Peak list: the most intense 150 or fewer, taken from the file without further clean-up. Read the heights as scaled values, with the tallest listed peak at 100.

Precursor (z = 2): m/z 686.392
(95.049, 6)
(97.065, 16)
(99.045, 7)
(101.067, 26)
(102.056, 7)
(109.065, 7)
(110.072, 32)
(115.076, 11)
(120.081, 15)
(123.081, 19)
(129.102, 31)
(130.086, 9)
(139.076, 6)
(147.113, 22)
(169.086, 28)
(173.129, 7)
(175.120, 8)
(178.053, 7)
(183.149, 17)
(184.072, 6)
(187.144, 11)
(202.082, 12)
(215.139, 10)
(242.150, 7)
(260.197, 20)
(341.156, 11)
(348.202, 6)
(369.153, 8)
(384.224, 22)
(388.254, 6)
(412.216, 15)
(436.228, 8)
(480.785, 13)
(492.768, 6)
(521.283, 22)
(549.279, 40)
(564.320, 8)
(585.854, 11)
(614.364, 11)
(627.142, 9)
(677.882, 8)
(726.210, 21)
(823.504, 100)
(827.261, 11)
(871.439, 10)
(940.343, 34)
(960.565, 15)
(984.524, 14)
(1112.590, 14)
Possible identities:
#1 [Carbamidomethyl]-SGPIHPPQIQLK [high, 85%]
Share of listed intensity explained: 60% | Source protein: Vitellogenin-A1 (LOC108714181, A0A1L8GLM1) | Position in protein: 269-280 | Species: Xenopus laevis | Precursor neutral mass: 1370.769 Da
Identified fragments:
m/z 110.072: imm. H
m/z 129.102: y1-H2O
m/z 130.086: y1-NH3
m/z 147.113: y1
m/z 184.072: b2-H2O
m/z 202.082: b2
m/z 242.150: int QI
m/z 260.197: y2
m/z 348.202: int PIH
m/z 384.224: a4
m/z 388.254: y3
m/z 412.216: b4
m/z 436.228: b8^2
m/z 480.785: y8^2
m/z 492.768: b9^2
m/z 521.283: a5
m/z 549.279: b5
m/z 585.854: y10^2
m/z 614.364: y11^2
m/z 677.882: precursor-NH3^2
m/z 823.504: y7
m/z 871.439: b8
m/z 960.565: y8
m/z 984.524: b9
m/z 1112.590: b10

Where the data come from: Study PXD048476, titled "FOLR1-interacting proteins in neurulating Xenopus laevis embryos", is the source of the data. organism=Xenopus laevis. Enzyme: trypsin. Source instrument: Q Exactive.